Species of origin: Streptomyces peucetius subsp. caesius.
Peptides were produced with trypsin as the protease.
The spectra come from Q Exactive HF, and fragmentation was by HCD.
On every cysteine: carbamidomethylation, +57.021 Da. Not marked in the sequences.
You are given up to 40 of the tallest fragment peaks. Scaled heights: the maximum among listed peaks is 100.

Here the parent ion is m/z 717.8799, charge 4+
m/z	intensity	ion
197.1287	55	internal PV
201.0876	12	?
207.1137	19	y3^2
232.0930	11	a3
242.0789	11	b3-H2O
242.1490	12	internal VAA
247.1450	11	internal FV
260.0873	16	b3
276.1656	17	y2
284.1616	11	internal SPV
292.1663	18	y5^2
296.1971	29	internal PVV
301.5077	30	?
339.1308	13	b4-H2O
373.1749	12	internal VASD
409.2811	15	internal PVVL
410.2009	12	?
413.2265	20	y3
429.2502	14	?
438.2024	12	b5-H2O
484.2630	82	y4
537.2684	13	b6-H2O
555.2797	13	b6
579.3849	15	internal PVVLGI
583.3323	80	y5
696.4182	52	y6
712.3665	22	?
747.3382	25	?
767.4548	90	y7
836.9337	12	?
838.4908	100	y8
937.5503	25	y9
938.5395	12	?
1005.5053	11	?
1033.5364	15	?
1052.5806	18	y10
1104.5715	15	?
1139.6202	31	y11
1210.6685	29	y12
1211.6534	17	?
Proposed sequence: N(deam)GSPVVLGIGEKEMFVASDVAALVAHTR
Confidence: good, 90%
Other possibilities: none
Mods: deamidation on N1
Mass error: +1.9 ppm
Matched intensity: 81%
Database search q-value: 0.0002
Protein: Glutamine--fructose-6-phosphate aminotransferase [isomerizing] (glmS, A0ABY6I5J6)
Protein positions: 175-202
Protein's organism: Streptomyces peucetius
Neutral mass: 2867.490 Da